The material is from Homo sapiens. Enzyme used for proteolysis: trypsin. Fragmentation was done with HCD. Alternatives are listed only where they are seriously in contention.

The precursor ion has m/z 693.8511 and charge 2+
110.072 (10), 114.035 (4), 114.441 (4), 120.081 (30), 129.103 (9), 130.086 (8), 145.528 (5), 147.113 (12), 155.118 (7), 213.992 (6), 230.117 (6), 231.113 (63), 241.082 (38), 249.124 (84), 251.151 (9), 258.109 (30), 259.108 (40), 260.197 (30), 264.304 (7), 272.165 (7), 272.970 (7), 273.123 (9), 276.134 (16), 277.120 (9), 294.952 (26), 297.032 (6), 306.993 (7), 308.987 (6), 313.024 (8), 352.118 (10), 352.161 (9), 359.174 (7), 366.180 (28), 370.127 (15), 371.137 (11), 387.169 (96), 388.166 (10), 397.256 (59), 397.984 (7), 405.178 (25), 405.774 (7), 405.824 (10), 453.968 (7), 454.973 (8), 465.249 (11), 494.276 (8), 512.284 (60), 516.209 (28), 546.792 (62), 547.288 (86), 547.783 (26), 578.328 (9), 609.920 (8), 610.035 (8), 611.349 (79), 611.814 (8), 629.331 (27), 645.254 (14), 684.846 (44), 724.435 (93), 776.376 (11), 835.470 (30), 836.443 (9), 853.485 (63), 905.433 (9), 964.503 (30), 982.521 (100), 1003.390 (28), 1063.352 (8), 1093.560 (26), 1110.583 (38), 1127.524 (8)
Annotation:
- y_1 +K, 147.11
- y_2 +L, 260.20
- y_3 +H, 397.26
- y_4 +D, 512.28
- y_5 +V, 611.35
- y_6 +L, 724.44
- y_7 +E, 853.49
- y_8 +E, 982.52
- y_9 +Q, 1110.58
- y_10++ +F, 629.33
- b_2 +EF, 277.12
- b_3 +Q, 405.18
- y_1-H2O, 129.10
- y_1-NH3, 130.09
- y_4-H2O, 494.28
- y_7-H2O, 835.47
- y_7-NH3, 836.44
- y_8-H2O, 964.50
- y_9-NH3, 1093.56
- y_9-H2O++, 546.79
- y_9-NH3++, 547.29
- b_2-H2O, 259.11
- b_3-H2O, 387.17
- b_4-H2O, 516.21
- b_5-H2O, 645.25
- a_2, 249.12
- prec-H2O++, 684.85
- int(HL), 251.15
- int(QE), 258.11
- int(FQ), 276.13
- int(VDH), 352.16
- int(DHL), 366.18
- int(LVDH), 465.25
- immonium H, 110.07
- immonium F, 120.08
Likeliest peptide: EFQEELVDHLK - very high
Mods: none | Elemental formula: C62H95N15O21 | Precursor error: +3.6 ppm | Backbone bonds with an ion: 10 of 10 | Observed mass: 1385.688 Da | Residues whose order the peaks leave open: none